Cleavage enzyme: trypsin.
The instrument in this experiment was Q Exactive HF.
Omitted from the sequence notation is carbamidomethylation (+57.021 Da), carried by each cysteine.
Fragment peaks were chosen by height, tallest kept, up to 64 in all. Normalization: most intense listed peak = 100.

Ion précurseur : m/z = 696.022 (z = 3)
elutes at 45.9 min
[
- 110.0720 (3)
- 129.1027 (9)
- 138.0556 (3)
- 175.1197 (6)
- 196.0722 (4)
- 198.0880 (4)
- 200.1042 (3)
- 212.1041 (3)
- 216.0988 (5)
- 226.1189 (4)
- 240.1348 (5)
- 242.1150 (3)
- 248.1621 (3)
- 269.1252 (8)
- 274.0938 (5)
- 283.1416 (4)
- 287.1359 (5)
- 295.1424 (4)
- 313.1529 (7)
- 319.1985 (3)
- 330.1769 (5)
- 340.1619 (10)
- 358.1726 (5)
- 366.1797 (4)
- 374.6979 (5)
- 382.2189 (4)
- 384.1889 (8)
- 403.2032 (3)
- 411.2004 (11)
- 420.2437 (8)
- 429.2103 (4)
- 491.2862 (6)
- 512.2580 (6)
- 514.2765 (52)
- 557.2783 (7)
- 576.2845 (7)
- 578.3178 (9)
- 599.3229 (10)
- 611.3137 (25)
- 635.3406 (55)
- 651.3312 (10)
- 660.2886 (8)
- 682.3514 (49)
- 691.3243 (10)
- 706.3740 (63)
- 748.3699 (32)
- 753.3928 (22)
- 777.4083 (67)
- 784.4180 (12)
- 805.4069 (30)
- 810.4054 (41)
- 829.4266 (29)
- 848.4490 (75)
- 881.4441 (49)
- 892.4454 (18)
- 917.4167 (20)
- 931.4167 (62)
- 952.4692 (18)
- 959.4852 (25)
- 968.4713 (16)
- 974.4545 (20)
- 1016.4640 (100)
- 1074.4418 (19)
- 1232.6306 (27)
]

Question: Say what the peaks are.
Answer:
y2	248.1621
y3	319.1985
y4	420.2437
y5	491.2862
y6	578.3178
y7	635.3406
y8	706.3740
y9	777.4083
y10	848.4490
y14	1232.6306
y18(2+)	829.4266
b3	216.0988
b4	287.1359
b5	358.1726
b6	429.2103
b11	968.4713
y1-18	129.1027
y11-17	959.4852
b3-18	198.0880
b4-18	269.1252
b5-18	340.1619
b6-18	411.2004
a5	330.1769
internal-AAG	200.1042
internal-AAP	240.1348
internal-PAKENA	611.3137

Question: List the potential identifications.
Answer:
1. AGSAAAPAKENAAQAAAGSATATK - 0.99

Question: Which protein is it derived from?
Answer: MIF4G domain-containing protein (TGRH88_082070, A0A7J6K6T4, Toxoplasma gondii), residues 849 to 872.

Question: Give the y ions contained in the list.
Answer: y2, y3, y4, y5, y6, y7, y8, y9, y10, y14 and y18.

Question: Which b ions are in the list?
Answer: b3, b4, b5, b6 and b11.